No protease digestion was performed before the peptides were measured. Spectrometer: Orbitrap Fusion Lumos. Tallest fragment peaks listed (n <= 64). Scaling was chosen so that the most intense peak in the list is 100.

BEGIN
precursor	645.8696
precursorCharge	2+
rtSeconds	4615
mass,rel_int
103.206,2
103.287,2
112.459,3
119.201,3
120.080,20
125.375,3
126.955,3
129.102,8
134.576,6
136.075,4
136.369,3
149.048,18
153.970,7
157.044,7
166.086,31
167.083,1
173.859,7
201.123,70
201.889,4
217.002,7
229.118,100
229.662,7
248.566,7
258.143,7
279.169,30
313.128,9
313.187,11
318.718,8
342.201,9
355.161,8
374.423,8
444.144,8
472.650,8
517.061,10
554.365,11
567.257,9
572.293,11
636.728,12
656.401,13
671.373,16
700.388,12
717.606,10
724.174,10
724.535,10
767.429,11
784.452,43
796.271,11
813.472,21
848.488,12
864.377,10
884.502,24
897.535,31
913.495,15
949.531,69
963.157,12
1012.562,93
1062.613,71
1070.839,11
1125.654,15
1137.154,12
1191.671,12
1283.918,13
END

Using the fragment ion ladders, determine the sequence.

In neutral form, the 2+ precursor at m/z 645.8696 has a mass of 1289.725 Da.

y series, reading in from the C-terminus, initial value water plus a proton (19.018):
y1 166.086: +147.068 = F
y2 279.169: +113.083 = L/I
y? 848.488: +569.319 = residues left unassigned
y? 949.531: +101.043 = T
y? 1062.613: +113.082 = L/I
y? 1191.671: +129.058 = E
Taking the last y ion from MH+ leaves 99.06 = V

Reading the b ions from the N-terminus, with a proton (1.007) as the start:
b2 229.118: +228.111 = a gap that may be D + L/I, or E + V, or M + P (this step gives no order)
b3 342.201: +113.083 = L/I
b5 572.293: +230.092 = a gap that may be E + T, or M + V (this step gives no order)
b6 700.388: +128.095 = K
b7 813.472: +113.084 = L/I
b8 884.502: +71.030 = A
b9 1012.562: +128.060 = Q
b10 1125.654: +113.092 = L/I
Mass difference, last b ion to MH+ minus H2O: 147.07 = F

b 572.293 plus y 848.488 differs from the neutral mass plus two protons by 129.04 = E

The peptide VELTEKIAQLF is the match, with a theoretical mass of 1289.723 Da. The masses do not tell L from I, so that choice is not read from the ladders.

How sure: confident
Fragment annotation: b2 at 229.118, b9 at 1012.562, y9 at 1062.613, a2 at 201.123, y8 at 949.531, y1 at 166.086, y2 at 279.169, b8 at 884.502, b7 at 813.472, imm. F at 120.080, b10 at 1125.654, y10 at 1191.671, y7 at 848.488, b6 at 700.388, int(IAQ) at 313.187, b5 at 572.293, b3 at 342.201, int(EK) at 258.143